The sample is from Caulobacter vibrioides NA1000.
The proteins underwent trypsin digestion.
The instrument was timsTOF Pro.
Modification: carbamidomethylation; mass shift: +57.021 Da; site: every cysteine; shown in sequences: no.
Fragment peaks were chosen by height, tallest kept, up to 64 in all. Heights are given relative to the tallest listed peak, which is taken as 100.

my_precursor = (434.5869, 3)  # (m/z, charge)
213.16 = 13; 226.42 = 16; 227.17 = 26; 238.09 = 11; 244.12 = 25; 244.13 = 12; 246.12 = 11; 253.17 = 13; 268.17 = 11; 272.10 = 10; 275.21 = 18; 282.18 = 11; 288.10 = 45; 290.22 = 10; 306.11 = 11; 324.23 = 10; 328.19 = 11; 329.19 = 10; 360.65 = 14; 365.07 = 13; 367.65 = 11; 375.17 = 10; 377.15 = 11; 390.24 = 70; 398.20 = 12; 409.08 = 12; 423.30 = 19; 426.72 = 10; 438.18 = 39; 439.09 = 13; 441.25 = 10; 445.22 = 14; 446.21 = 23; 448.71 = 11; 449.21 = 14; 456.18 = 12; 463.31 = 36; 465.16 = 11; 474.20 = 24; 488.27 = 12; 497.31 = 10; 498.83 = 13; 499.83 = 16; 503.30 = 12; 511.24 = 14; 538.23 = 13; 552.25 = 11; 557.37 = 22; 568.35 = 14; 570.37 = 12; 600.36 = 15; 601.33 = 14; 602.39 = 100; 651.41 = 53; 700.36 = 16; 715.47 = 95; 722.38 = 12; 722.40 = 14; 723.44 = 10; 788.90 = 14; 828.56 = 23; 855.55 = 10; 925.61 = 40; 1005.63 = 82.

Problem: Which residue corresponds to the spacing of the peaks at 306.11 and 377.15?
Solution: A gap of 71.04 fits alanine (A), residue mass 71.04.

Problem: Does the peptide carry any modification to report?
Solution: Nope.

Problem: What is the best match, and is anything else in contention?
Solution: SSMAPLIVLDKK (confident, 99%)

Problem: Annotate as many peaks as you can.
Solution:
275.21: y(2)
390.24: y(3)
602.39: y(5)
715.47: y(6)
828.56: y(7)
925.61: y(8)
463.31: y(8)^2
498.83: y(9)^2
306.11: b(3)
377.15: b(4)
474.20: b(5)
700.36: b(7)
288.10: b(3)-H2O
456.18: b(5)-H2O
324.23: PLI internal
328.19: VLD internal
651.41: PLIVLD internal

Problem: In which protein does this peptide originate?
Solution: Glutathione hydrolase proenzyme (CCNA_00565, A0A0H3C5S0), residues 462 to 473.